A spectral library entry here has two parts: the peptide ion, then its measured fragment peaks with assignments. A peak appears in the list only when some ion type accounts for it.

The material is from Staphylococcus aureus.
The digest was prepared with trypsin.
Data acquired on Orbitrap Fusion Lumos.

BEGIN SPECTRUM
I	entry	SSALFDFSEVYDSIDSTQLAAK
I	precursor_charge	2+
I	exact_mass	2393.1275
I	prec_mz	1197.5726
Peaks
m/z: 228.097; intensity: 100; annotation: b3-H2O
m/z: 246.108; intensity: 91; annotation: b3
m/z: 1148.580; intensity: 60; annotation: y11
m/z: 718.413; intensity: 45; annotation: y7
m/z: 359.192; intensity: 42; annotation: b4
m/z: 1311.639; intensity: 39; annotation: y12
m/z: 402.272; intensity: 27; annotation: y4
m/z: 530.329; intensity: 25; annotation: y5
m/z: 289.186; intensity: 25; annotation: y3
m/z: 1033.549; intensity: 25; annotation: y10
m/z: 631.377; intensity: 23; annotation: y6
m/z: 376.186; intensity: 22; annotation: int(LFD)
m/z: 120.080; intensity: 21; annotation: imm. F
m/z: 833.440; intensity: 20; annotation: y8
m/z: 157.061; intensity: 18; annotation: b2-H2O
m/z: 272.160; intensity: 18; annotation: y3-NH3
m/z: 513.305; intensity: 17; annotation: y5-NH3
m/z: 218.150; intensity: 17; annotation: y2
m/z: 331.197; intensity: 17; annotation: a4
m/z: 1410.707; intensity: 16; annotation: y13
m/z: 341.181; intensity: 13; annotation: b4-H2O
m/z: 431.177; intensity: 12; annotation: int(DSID)
m/z: 136.076; intensity: 12; annotation: imm. Y
m/z: 147.112; intensity: 12; annotation: y1
m/z: 316.151; intensity: 12; annotation: int(SEV)
m/z: 129.102; intensity: 11; annotation: y1-H2O
m/z: 447.223; intensity: 11; annotation: int(ALFD)
m/z: 621.291; intensity: 11; annotation: b6
m/z: 946.519; intensity: 10; annotation: y9
m/z: 855.382; intensity: 10; annotation: b8
m/z: 816.405; intensity: 9; annotation: y8-NH3
m/z: 506.262; intensity: 9; annotation: b5
m/z: 130.086; intensity: 8; annotation: y1-NH3
m/z: 175.072; intensity: 7; annotation: b2
m/z: 332.197; intensity: 7; annotation: int(ALF)
m/z: 201.122; intensity: 7; annotation: y2-NH3
m/z: 430.228; intensity: 6; annotation: int(STQL)
END SPECTRUM
Confidence in the match: 99%

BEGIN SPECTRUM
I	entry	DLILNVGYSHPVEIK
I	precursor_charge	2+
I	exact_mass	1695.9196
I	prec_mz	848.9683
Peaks
m/z: 1029.545; intensity: 100; annotation: y9
m/z: 1242.658; intensity: 68; annotation: y11
m/z: 229.118; intensity: 66; annotation: b2
m/z: 1355.745; intensity: 61; annotation: y12
m/z: 585.364; intensity: 59; annotation: y5
m/z: 342.204; intensity: 53; annotation: b3
m/z: 1128.610; intensity: 34; annotation: y10
m/z: 201.123; intensity: 28; annotation: a2
m/z: 809.456; intensity: 17; annotation: y7
m/z: 1225.625; intensity: 12; annotation: y11-NH3
m/z: 722.425; intensity: 11; annotation: y6
m/z: 326.172; intensity: 10; annotation: int(PVE)
m/z: 1209.633; intensity: 10; annotation: b11
m/z: 972.525; intensity: 8; annotation: y8
m/z: 455.289; intensity: 8; annotation: b4
m/z: 704.413; intensity: 8; annotation: y6-H2O
m/z: 228.134; intensity: 8; annotation: int(LN)
m/z: 260.197; intensity: 7; annotation: y2
m/z: 569.332; intensity: 6; annotation: b5
m/z: 147.112; intensity: 6; annotation: y1
m/z: 227.175; intensity: 5; annotation: int(LI)
m/z: 1338.687; intensity: 5; annotation: y12-NH3
m/z: 341.220; intensity: 5; annotation: int(ILN)
m/z: 439.258; intensity: 5; annotation: int(PVEI)
m/z: 668.397; intensity: 5; annotation: b6
m/z: 567.356; intensity: 4; annotation: y5-H2O
m/z: 1011.535; intensity: 4; annotation: y9-H2O
m/z: 199.181; intensity: 4; annotation: int(LI-CO)
m/z: 314.209; intensity: 3; annotation: a3
m/z: 678.370; intensity: 3; annotation: y12^2
m/z: 130.086; intensity: 3; annotation: y1-NH3
m/z: 371.229; intensity: 3; annotation: y3-H2O
m/z: 389.240; intensity: 3; annotation: y3
m/z: 621.838; intensity: 3; annotation: y11^2
m/z: 186.124; intensity: 3; annotation: int(NV-CO)
m/z: 488.317; intensity: 2; annotation: y4
m/z: 197.128; intensity: 2; annotation: int(PV)
m/z: 214.119; intensity: 2; annotation: int(NV)
m/z: 129.102; intensity: 2; annotation: y1-H2O
m/z: 110.071; intensity: 2; annotation: imm. H
END SPECTRUM
Confidence in the match: 99%

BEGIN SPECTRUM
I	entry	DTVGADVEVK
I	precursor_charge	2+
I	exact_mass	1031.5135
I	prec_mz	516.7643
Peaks
m/z: 717.382; intensity: 100; annotation: y7
m/z: 816.454; intensity: 38; annotation: y8
m/z: 189.088; intensity: 17; annotation: a2
m/z: 217.083; intensity: 16; annotation: b2
m/z: 199.072; intensity: 13; annotation: b2-H2O
m/z: 660.359; intensity: 13; annotation: y6
m/z: 474.296; intensity: 10; annotation: y4
m/z: 246.182; intensity: 8; annotation: y2
m/z: 298.140; intensity: 8; annotation: b3-H2O
m/z: 357.215; intensity: 6; annotation: y3-H2O
m/z: 343.164; intensity: 6; annotation: int(VGAD)
m/z: 589.324; intensity: 6; annotation: y5
m/z: 375.225; intensity: 4; annotation: y3
m/z: 147.113; intensity: 3; annotation: y1
m/z: 244.093; intensity: 2; annotation: int(GAD)
m/z: 173.129; intensity: 2; annotation: int(TV-CO)
m/z: 201.124; intensity: 2; annotation: int(TV)
m/z: 129.103; intensity: 2; annotation: y1-H2O
m/z: 129.067; intensity: 1; annotation: int(GA)
END SPECTRUM
Confidence in the match: 99%